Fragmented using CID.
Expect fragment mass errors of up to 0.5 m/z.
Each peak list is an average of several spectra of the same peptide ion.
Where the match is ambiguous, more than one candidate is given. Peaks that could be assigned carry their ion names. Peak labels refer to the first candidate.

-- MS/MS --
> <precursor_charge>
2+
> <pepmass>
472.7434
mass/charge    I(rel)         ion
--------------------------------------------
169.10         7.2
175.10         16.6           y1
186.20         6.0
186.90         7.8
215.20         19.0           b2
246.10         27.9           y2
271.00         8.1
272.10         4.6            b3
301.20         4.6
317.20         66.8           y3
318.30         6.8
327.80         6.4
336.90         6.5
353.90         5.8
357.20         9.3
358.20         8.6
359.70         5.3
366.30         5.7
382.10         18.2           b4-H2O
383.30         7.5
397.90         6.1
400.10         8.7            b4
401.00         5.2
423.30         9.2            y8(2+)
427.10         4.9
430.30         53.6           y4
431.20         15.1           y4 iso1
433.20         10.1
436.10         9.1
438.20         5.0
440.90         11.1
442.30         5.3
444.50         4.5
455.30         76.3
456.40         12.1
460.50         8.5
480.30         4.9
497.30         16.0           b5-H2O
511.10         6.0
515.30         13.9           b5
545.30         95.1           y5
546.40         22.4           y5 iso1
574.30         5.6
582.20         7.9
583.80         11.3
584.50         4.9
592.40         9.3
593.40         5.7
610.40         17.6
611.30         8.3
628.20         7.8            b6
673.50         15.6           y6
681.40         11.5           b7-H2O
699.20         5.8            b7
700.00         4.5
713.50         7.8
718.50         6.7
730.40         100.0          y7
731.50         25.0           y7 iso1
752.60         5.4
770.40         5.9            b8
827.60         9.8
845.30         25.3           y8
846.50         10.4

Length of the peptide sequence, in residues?
9 residues.

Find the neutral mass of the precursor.
Neutral mass: 943.472 Da; formula: (m/z − 1.00728) × 2.

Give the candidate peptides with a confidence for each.
1) VDGQDLAAR (near certain, 99%)

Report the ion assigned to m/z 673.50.
m/z: 673.50 | Ion: y6 | Description: the last 6 residues (QDLAAR), charge 1+